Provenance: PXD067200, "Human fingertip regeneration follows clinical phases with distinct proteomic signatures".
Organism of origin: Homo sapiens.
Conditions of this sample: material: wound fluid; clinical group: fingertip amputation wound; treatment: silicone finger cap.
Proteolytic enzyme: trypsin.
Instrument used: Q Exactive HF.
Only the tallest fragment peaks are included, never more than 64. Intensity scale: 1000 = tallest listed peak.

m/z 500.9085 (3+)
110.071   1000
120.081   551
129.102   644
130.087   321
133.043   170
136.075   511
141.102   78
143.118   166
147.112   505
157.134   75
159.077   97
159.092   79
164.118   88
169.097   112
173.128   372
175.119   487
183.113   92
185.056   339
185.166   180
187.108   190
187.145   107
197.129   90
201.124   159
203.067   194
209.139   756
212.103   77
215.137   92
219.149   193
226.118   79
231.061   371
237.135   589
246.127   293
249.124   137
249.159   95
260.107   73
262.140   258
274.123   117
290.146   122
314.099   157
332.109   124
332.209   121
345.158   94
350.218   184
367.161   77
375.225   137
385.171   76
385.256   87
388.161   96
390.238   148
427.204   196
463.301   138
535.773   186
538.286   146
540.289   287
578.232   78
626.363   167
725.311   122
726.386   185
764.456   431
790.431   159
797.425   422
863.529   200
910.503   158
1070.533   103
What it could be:
* DDTVC(cam)LAK(cm)LHDR | 75%
Precursor neutral mass: 1499.704 Da
Ions assigned: 175.119 [y1] | 290.146 [y2] | 427.204 [y3] | 540.289 [y4] | 726.386 [y5] | 797.425 [y6] | 910.503 [y7] | 1070.533 [y8] | 535.773 [y8^2+] | 231.061 [b2] | 332.109 [b3] | 314.099 [b3-H2O] | 203.067 [a2] | 345.158 [int. C(cam)LA] | 110.071 [immonium H] | 133.043 [immonium C(cam)]